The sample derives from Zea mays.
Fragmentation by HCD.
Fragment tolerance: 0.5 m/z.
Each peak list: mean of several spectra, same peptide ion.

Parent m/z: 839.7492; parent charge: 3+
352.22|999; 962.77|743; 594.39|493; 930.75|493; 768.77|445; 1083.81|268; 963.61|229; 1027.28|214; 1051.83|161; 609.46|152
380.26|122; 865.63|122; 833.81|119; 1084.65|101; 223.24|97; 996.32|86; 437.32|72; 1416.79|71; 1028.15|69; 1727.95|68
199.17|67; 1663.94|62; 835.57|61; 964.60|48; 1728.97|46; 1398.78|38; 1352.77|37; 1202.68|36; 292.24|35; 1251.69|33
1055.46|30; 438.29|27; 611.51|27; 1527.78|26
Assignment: DVHLEPVPFDM[+15.9949]DRDLITPTYK
Probability correct: 90%
Other candidates: none found
Modified residues: oxidation on M11
Order taken from the database: D1-V2, P6-V7, P8-M11, D12-D14, T17-K21
What each peak is:
y2-18 292.24
b3 352.22
a4 437.32
b5 594.39
y5 609.46
y10(2+) 611.51
y19(3+) 768.77
p-18(3+) 833.81
y7 835.57
y16(2+) 962.77
y17(2+) 1027.28
y18(2+) 1083.81
y14 1727.95
y14 isotope 1728.97